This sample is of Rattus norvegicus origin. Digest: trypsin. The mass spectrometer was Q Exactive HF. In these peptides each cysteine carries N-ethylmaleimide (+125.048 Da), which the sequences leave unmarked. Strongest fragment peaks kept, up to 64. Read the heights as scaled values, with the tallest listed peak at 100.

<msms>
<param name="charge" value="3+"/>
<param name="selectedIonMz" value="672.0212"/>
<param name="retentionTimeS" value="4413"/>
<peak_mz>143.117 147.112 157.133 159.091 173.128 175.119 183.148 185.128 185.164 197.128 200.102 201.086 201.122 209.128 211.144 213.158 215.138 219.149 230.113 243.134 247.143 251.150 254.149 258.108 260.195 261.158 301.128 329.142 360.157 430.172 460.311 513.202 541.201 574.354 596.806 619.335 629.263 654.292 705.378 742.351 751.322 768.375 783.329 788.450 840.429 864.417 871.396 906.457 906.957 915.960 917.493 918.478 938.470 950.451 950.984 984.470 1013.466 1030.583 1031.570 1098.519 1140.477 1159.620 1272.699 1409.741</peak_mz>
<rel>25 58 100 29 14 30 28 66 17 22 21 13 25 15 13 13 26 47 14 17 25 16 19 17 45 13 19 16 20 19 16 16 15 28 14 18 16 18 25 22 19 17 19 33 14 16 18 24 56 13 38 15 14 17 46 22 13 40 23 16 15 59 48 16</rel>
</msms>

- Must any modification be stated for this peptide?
  None.

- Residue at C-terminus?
  Lysine, K.

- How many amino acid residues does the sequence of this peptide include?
  17 residues.

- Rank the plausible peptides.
  1. IAQEYHLELEDVNSLLK: 99%

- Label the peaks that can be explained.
  y1	147.11
a2	157.13
int(SL-28)	173.13
b2	185.13
int(AQ)	200.10
int(SL)	201.12
int(LE-28)	215.14
int(QE-28)	230.11
int(LE)	243.13
int(HL)	251.15
int(QE)	258.11
y2	260.20
int(YH)	301.13
int(AQE)	329.14
int(EYH)	430.17
y4	460.31
y5	574.35
y12(2+)	705.38
b6	742.35
y7	788.45
y15-18(2+)	906.46
y15-17(2+)	906.96
y8	917.49
y16(2+)	950.98
b8	984.47
y9	1030.58
y10	1159.62
y11	1272.70

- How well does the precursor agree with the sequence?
  With a calculated m/z of 672.0212, the error comes to 0.0 ppm.